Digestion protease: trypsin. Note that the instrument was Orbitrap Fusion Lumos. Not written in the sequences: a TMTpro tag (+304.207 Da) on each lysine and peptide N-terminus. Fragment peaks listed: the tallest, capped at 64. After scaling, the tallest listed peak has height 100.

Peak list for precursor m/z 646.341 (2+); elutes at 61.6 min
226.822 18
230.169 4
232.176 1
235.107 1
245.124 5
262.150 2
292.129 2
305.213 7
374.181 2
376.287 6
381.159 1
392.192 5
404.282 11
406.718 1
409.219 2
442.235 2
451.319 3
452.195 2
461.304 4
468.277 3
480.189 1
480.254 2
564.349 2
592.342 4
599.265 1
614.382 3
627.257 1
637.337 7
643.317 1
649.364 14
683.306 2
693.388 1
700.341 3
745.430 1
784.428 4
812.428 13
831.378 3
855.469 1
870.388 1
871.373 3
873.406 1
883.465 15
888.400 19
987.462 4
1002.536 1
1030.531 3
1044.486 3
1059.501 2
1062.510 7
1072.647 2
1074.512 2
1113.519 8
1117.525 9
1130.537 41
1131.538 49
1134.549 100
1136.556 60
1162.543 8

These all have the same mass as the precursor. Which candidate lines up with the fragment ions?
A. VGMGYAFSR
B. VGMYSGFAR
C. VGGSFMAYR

Choice A (VGMGYAFSR). b and y ions matched to peaks: 14 for A, 6 for B and 6 for C.

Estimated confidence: very high, 99%
Marked peaks:
  888.400 y8
  883.465 b6
  649.364 b4
  812.428 b5
  404.282 b1
  305.213 cleaved tag
  637.337 p-H2O^2
  376.287 a1
  392.192 y3-NH3
  245.124 y2-NH3
  592.342 b3
  784.428 a5
  461.304 b2
  700.341 y6
  1030.531 b7
  871.373 y8-NH3
  831.378 y7
  262.150 y2
  480.254 y4
  409.219 y3
  292.129 int GYA
  683.306 y6-NH3
  564.349 a3
  643.317 y5
  1002.536 a7
  855.469 a6
  870.388 y8-H2O